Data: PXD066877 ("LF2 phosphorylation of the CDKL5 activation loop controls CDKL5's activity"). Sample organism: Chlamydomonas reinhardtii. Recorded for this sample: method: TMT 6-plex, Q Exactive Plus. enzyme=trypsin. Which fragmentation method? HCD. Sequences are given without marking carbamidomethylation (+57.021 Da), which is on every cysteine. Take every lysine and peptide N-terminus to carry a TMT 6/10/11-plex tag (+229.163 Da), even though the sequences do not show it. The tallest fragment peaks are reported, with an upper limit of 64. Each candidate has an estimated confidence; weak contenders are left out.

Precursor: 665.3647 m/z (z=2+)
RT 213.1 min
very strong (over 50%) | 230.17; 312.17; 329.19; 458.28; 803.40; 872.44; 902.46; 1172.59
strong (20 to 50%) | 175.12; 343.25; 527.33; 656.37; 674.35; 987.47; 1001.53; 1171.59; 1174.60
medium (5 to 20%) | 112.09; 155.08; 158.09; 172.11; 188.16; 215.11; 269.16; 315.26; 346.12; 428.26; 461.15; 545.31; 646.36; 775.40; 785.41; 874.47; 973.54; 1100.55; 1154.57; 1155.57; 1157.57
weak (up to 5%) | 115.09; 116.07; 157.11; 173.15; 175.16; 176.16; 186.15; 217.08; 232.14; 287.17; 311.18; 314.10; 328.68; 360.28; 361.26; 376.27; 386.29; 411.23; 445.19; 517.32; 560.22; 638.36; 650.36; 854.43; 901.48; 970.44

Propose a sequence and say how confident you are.
LDSEEVVPGR (99%)

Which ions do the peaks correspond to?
[(803.40, "b5+"), (872.44, "y8+"), (902.46, "b6+"), (230.17, "intact tag"), (458.28, "b2+"), (329.19, "y3+"), (312.17, "y3-NH3+"), (175.12, "y1+"), (1001.53, "b7+"), (987.47, "y9+"), (674.35, "b4+"), (527.33, "y5+"), (656.37, "y6+"), (343.25, "b1+"), (315.26, "a1+"), (775.40, "a5+"), (874.47, "a6+"), (158.09, "y1-NH3+"), (428.26, "y4+"), (545.31, "b3+"), (112.09, "immonium R-NH3"), (215.11, "y2-NH3+"), (155.08, "int. PG"), (646.36, "a4+"), (785.41, "y7+"), (973.54, "a7+"), (346.12, "int. SEE"), (461.15, "int. DSEE"), (445.19, "int. SEEV"), (970.44, "y9-NH3+"), (411.23, "y4-NH3+"), (157.11, "y1-H2O+"), (232.14, "y2+"), (311.18, "y3-H2O+"), (854.43, "y8-H2O+"), (638.36, "y6-H2O+"), (517.32, "a3+"), (217.08, "int. SE")]